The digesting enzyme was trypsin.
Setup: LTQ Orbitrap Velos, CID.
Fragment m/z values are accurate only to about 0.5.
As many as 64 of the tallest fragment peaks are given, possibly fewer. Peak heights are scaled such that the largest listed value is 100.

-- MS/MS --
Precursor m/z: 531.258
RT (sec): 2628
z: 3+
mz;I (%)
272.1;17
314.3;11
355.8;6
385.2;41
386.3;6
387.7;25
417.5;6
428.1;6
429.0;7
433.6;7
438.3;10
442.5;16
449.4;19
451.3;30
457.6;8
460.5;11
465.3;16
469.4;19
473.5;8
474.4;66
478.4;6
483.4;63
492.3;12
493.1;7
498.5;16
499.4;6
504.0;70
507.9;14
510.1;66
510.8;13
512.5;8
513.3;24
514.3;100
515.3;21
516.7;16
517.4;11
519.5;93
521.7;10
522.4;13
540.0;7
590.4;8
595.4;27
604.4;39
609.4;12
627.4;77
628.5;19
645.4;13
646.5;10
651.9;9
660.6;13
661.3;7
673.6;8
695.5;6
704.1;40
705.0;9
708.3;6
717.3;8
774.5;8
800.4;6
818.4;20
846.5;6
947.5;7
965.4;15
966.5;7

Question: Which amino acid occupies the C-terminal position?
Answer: R, arginine.

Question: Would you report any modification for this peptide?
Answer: Yes. Modification list: oxidation on M4 and oxidation on M8.

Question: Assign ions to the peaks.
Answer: 272.1 (y2+) | 385.2 (y3+) | 514.3 (y4+) | 627.4 (y5+) | 314.3 (y5++) | 774.5 (y6+) | 387.7 (y6++) | 438.3 (y7++) | 513.3 (b4+) | 717.3 (b6+) | 818.4 (b7+) | 965.4 (b8+) | 483.4 (b8++) | 540.0 (b9++) | 604.4 (b10++) | 609.4 (y5-H2O+) | 800.4 (b7-H2O+) | 474.4 (b8-H2O++) | 595.4 (b10-H2O++) | 651.9 (b11-H2O++) | 386.3 (y3+ 13C) | 515.3 (y4+ 13C) | 628.5 (y5+ 13C) | 966.5 (b8+ 13C)

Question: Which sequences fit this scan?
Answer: IDHM(ox)FGTM(ox)IEIPR (secure)

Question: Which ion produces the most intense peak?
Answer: m/z 514.3 is due to y4+, that is, the last 4 residues (EIPR), charge 1+.

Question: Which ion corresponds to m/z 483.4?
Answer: mz=483.4; ion=b8++; description=the first 8 residues (IDHMFGTM), charge 2+

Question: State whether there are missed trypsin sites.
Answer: The peptide contains none.

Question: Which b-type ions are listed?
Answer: b4, b6, b7, b8, b9 and b10.